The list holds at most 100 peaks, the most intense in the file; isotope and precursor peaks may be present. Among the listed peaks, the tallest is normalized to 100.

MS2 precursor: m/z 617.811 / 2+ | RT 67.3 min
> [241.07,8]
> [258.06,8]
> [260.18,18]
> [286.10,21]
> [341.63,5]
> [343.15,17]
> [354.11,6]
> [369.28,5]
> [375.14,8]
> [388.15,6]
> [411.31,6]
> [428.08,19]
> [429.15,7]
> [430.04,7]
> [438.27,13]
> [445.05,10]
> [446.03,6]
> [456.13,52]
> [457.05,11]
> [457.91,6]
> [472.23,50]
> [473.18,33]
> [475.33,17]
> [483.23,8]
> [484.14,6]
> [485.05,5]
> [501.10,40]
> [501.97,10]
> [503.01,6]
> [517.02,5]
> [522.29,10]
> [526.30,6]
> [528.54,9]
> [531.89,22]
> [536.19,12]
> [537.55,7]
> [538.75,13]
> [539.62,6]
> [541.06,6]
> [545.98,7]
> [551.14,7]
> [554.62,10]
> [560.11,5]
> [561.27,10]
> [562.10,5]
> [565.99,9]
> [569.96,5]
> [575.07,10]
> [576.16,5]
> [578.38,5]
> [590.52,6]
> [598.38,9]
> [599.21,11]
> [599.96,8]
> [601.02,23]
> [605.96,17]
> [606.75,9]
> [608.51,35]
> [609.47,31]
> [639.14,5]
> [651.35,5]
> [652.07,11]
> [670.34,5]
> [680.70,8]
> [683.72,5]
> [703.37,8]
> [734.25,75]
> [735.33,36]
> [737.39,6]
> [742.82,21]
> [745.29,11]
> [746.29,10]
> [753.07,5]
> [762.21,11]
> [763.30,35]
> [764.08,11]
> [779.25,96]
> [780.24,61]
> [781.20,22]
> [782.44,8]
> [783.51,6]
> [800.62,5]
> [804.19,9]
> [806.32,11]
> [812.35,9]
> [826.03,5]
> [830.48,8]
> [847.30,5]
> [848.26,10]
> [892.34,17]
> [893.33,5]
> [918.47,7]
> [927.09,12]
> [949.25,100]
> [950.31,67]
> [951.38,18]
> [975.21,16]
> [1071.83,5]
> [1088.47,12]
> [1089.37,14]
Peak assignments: a3 at 258.06; y2 at 260.18; b3 at 286.10; b4 at 343.15; y3 at 375.14; b5 at 456.13; b5 isotope at 457.05; y4 at 472.23; y8++ at 475.33; y9++ at 531.89; parent-H2O++ at 608.51; b7-H2O at 745.29; b7 at 763.30; y6 at 779.25; y6 isotope at 780.24; y7 at 892.34; y7 isotope at 893.33; y8 at 949.25; y8 isotope at 950.31; b10 at 1088.47
Suggested sequence: DGIGIC(cam)FPDIK
Confidence: 0.99
Also possible: none close
Modified residues: carbamidomethylation on C6; Neutral mass: 1233.607 Da; Stretches of unproven order: D1-G2, C6-F7

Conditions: Protease used: trypsin. Spectra were acquired by CID fragmentation. Fragment m/z values are accurate only to about 0.5.